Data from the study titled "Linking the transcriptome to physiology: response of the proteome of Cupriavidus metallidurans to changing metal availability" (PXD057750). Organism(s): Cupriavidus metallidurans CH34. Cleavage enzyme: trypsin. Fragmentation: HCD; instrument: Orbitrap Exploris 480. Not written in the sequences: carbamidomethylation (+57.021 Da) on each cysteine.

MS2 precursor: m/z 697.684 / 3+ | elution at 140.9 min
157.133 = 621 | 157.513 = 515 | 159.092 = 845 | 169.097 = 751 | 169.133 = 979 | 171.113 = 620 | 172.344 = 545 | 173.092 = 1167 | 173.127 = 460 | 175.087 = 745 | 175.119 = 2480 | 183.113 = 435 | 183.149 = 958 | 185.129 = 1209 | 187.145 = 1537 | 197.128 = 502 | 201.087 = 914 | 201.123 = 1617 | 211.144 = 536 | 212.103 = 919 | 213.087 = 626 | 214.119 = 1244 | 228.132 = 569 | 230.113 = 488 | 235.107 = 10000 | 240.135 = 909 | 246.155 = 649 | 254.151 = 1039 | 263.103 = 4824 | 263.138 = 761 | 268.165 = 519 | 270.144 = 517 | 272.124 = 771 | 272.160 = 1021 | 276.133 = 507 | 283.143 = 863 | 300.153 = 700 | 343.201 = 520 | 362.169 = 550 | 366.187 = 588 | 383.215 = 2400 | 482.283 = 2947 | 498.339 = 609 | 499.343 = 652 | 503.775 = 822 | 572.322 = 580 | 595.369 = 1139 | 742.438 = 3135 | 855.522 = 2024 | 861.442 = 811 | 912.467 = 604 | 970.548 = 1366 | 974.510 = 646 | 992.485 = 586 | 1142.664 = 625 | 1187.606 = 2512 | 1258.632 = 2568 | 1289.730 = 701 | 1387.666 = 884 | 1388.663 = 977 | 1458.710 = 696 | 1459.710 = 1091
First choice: DFVGTIAEAGCDIFIVHAR
P(correct): 99%
Modified residues: only the fixed ones
Formula: C93H143N25O28S
Explained intensity: 64%
Cleavages seen: 14 of 18
Protein match: tRNA-dihydrouridine(20/20a) synthase (dus, Q1LLV8)
Location: 167-185
Organism: Cupriavidus metallidurans
Order not fixed by the main ion series: D1-F2, G4-I6, G10-C11
Interpreted peaks:
int. IA-CO: 157.133
int. AE-CO: 173.092
y1+: 175.119
int. IA: 185.129
int. AE: 201.087
a2+: 235.107
y2+: 246.155
int. GTI-H2O: 254.151
b2+: 263.103
int. AEA: 272.124
int. GTI: 272.160
b3+: 362.169
y3-NH3+: 366.187
y3+: 383.215
y4+: 482.283
y5+: 595.369
y6+: 742.438
y7+: 855.522
y8+: 970.548
y10+: 1187.606
y11+: 1258.632
y12+: 1387.666
y12+ iso1: 1388.663
y13+: 1458.710
y13+ iso1: 1459.710